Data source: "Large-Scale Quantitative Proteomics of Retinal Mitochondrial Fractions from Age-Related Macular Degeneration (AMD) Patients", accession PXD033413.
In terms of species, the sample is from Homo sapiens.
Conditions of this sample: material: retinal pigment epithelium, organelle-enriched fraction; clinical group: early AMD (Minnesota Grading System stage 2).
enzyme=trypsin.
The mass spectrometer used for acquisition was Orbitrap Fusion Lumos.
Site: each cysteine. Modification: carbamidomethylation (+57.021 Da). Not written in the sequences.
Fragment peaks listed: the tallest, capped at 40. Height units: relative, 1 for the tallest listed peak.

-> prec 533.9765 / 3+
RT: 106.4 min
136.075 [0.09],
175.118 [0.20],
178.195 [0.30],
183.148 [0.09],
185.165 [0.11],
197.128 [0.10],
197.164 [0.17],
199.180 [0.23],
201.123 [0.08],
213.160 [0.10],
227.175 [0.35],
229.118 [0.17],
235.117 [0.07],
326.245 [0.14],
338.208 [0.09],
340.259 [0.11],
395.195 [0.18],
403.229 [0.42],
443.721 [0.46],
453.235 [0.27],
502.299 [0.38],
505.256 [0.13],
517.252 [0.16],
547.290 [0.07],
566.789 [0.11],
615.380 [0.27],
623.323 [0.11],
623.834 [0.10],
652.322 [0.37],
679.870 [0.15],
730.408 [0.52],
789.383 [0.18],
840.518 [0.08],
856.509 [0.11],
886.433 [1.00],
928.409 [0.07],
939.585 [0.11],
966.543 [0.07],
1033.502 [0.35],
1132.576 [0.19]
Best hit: KLLIVFPHFCLGR
Reliability: almost certain, 99%
Runners-up: nothing close
Mass error: -2.7 ppm
Explained intensity: 57%
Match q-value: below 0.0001
Source protein: Retinal-specific phospholipid-transporting ATPase ABCA4 (ABCA4, P78363)
Residues: 1831-1843
Species: Homo sapiens
Measured neutral mass: 1598.908 Da
Residues whose order the peaks leave open: K1-L2, C10-G12
Peak labels:
136.075 [0.09] <unknown>,
175.118 [0.20] <y_1+>,
178.195 [0.30] <unknown>,
183.148 [0.09] <unknown>,
185.165 [0.11] <IV-CO internal>,
197.128 [0.10] <unknown>,
197.164 [0.17] <unknown>,
199.180 [0.23] <LL-CO internal>,
201.123 [0.08] <unknown>,
213.160 [0.10] <IV internal>,
227.175 [0.35] <LL internal>,
229.118 [0.17] <unknown>,
235.117 [0.07] <PH internal>,
326.245 [0.14] <LIV internal>,
338.208 [0.09] <unknown>,
340.259 [0.11] <LLI internal>,
395.195 [0.18] <y_6++>,
403.229 [0.42] <unknown>,
443.721 [0.46] <y_7++>,
453.235 [0.27] <unknown>,
502.299 [0.38] <unknown>,
505.256 [0.13] <y_4+>,
517.252 [0.16] <y_8++>,
547.290 [0.07] <unknown>,
566.789 [0.11] <y_9++>,
615.380 [0.27] <unknown>,
623.323 [0.11] <y_10++>,
623.834 [0.10] <unknown>,
652.322 [0.37] <y_5+>,
679.870 [0.15] <y_11++>,
730.408 [0.52] <unknown>,
789.383 [0.18] <y_6+>,
840.518 [0.08] <unknown>,
856.509 [0.11] <unknown>,
886.433 [1.00] <y_7+>,
928.409 [0.07] <unknown>,
939.585 [0.11] <unknown>,
966.543 [0.07] <unknown>,
1033.502 [0.35] <y_8+>,
1132.576 [0.19] <y_9+>